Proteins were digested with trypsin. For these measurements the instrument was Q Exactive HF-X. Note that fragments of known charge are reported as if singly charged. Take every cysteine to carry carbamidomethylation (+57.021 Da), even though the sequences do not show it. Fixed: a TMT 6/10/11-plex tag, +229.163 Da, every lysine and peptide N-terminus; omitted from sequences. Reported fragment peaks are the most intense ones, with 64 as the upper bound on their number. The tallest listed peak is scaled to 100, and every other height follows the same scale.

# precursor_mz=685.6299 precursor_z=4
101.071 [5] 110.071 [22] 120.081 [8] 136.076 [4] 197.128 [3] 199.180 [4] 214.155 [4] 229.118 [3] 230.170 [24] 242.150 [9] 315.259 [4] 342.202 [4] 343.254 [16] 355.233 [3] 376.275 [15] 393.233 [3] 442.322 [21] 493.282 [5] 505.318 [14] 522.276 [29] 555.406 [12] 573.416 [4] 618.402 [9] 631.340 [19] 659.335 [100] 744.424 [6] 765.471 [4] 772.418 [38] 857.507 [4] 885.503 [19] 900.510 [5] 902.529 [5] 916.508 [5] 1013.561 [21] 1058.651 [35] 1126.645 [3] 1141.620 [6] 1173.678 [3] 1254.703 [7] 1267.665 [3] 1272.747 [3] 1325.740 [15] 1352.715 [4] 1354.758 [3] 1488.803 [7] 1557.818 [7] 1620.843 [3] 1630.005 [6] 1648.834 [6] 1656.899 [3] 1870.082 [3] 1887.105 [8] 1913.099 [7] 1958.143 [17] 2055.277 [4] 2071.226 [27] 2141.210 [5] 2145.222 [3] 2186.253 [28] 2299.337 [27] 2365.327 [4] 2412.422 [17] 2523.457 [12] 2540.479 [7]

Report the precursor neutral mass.
The m/z less the proton mass (1.00728), all multiplied by 4, is 2738.490 Da.

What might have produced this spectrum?
SLSVYHPQLAYCVVQFLEK
Assignment confidence: 0.98

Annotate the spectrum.
230.170 (cleaved tag) | 110.071 (H immonium) | 1013.561 (b7) | 1325.740 (b10) | 376.275 (y1) | 505.318 (y2) | 618.402 (y3) | 120.081 (F immonium) | 1488.803 (b11) | 1254.703 (b9) | 1141.620 (b8) | 1648.834 (b12) | 101.071 (Q immonium) | 916.508 (b6) | 136.076 (Y immonium) | 765.471 (y4) | 1620.843 (a12)

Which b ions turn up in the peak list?
b6, b7, b8, b9, b10, b11 and b12.

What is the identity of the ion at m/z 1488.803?
That's b11 at m/z 1488.803, in other words the first 11 residues (SLSVYHPQLAY), charge 1+.

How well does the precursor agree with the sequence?
Theoretical m/z 685.6291; mass error +1.2 ppm.

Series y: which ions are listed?
y1, y2, y3 and y4.